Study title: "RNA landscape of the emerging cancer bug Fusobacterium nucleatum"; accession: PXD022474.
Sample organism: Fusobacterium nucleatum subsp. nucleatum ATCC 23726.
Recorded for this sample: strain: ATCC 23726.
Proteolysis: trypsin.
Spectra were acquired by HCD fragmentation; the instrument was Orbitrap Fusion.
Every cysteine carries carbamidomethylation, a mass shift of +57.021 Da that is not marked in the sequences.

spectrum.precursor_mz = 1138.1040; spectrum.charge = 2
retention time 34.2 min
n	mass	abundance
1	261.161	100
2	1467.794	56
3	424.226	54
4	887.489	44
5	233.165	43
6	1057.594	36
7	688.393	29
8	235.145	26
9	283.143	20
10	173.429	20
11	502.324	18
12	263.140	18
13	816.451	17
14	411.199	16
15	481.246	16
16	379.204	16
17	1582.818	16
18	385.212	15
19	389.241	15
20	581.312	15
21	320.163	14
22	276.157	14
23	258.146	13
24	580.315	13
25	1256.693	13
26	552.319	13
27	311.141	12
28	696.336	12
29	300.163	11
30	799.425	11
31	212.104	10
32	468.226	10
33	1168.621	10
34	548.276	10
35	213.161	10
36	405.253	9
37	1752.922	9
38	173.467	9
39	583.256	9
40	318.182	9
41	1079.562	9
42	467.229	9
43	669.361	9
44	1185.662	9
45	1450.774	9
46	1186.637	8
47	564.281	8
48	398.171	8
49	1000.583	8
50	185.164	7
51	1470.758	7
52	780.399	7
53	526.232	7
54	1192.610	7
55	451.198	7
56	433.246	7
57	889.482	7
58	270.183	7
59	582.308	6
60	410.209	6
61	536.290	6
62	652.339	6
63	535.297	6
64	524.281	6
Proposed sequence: LFYVGIDPNAQGIAQGELIEK, confident, 99%
Monoisotopic mass: 2274.1896 Da
Mass error: +1.7 ppm
Explained intensity: 74%
Cleavages seen: 16 of 20
Protein's organism: Fusobacterium nucleatum
Residues the ladder does not order: L1-F2, P8-N9, G16-E17, E20-K21
What each peak is: y2 at 276.157; y3 at 389.241; y4 at 502.324; y6 at 688.393; y7 at 816.451; y8 at 887.489; y9 at 1000.583; y10 at 1057.594; y11 at 1185.662; y12 at 1256.693; y14 at 1467.794; y15 at 1582.818; y17 at 1752.922; b2 at 261.161; b3 at 424.226; b5 at 580.315; y2-H2O at 258.146; y7-NH3 at 799.425; y11-NH3 at 1168.621; y14-NH3 at 1450.774; a2 at 233.165; a5 at 552.319; int PN at 212.104; int YV-CO at 235.145; int YV at 263.140; int VGI at 270.183; int PNA at 283.143; int FY at 311.141; int YVG at 320.163; int VGID at 385.212; int DPNA at 398.171; int FYV at 410.209; int PNAQ at 411.199; int YVGI at 433.246; int FYVG at 467.229; int PNAQG at 468.226